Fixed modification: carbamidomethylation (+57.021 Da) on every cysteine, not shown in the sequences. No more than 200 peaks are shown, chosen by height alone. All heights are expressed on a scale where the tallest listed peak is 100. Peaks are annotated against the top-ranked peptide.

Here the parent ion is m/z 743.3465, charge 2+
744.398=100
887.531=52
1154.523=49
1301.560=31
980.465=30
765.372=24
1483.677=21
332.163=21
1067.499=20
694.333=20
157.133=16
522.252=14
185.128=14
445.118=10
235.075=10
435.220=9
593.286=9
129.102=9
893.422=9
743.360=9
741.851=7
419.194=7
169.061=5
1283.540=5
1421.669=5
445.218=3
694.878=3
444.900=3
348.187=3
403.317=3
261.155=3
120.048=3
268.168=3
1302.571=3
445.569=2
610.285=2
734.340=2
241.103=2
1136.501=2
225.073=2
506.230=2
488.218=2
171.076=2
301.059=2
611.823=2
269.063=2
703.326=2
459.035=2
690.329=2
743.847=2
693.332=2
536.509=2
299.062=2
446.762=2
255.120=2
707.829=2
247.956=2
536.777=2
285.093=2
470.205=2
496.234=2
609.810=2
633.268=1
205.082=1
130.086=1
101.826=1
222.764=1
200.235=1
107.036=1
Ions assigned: 261.155 -> y(2), 348.187 -> y(3), 435.220 -> y(4), 522.252 -> y(5), 593.286 -> y(6), 694.333 -> y(7), 765.372 -> y(8), 893.422 -> y(9), 980.465 -> y(10), 1067.499 -> y(11), 1154.523 -> y(12), 1301.560 -> y(13), 707.829 -> y(14) 2+, 185.128 -> b(2), 332.163 -> b(3), 419.194 -> b(4), 506.230 -> b(5), 129.102 -> y(1)-H2O, 130.086 -> y(1)-NH3, 1136.501 -> y(12)-H2O, 1283.540 -> y(13)-H2O, 488.218 -> b(5)-H2O, 157.133 -> a(2), 734.340 -> precursor-H2O 2+, 235.075 -> M(ox)S internal, 1302.571 -> y(13) isotope
Sequences that fit:
  ALM(ox)SSSQATASSSNK	confident, 99%
Modified residues: oxidation on M3
Formula: C57H100N18O26S
Calculated mass: 1484.6777 Da
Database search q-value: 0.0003
From protein: Proteasome adapter and scaffold protein ECM29 (Ecpas, Q6PDI5)
Location: 627-641
Organism: Mus musculus
Stretches of unproven order: N14-K15

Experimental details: The study covers Homo sapiens and Mus musculus. The sample: method: HCD, Orbitrap MS/MS peak list (MaxQuant). The enzyme used for digestion was trypsin. The peak lists were processed by MaxQuant, which moves fragments of known charge to their 1+ m/z.